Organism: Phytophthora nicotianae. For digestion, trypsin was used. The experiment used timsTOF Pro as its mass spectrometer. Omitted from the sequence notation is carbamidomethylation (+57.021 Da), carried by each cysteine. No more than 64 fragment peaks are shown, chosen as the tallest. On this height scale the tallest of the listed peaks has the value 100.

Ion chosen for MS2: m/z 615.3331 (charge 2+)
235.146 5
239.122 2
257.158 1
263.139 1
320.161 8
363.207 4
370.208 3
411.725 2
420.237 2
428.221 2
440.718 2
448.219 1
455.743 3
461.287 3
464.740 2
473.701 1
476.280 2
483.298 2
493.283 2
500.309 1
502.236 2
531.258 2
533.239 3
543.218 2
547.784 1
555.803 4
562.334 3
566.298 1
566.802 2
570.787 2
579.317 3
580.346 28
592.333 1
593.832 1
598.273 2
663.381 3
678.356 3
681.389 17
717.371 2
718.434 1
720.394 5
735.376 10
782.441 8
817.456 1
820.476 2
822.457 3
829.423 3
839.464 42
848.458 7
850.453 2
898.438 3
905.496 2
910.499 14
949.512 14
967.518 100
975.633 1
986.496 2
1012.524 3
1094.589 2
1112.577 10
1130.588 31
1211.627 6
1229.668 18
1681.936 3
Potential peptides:
1. VYGAGTTPLHLT [confident]
Modified residues: none
Theoretical neutral mass: 1228.6452 Da
Error: +5.2 ppm
Explained intensity: 71%
Specificity: one end was not made by the enzyme
Order not shown by the fragments: H10-L11
Peak labels: 235.146 is a2, 263.139 is b2, 320.161 is b3, 370.208 is y3, 420.237 is y8^2+, 448.219 is b5, 461.287 is int. PLHL, 483.298 is y4, 531.258 is b6-H2O, 555.803 is b11^2+, 562.334 is y5-H2O, 580.346 is y5, 663.381 is y6-H2O, 681.389 is y6, 782.441 is y7, 839.464 is y8, 910.499 is y9, 949.512 is y10-H2O, 967.518 is y10, 1112.577 is y11-H2O, 1130.588 is y11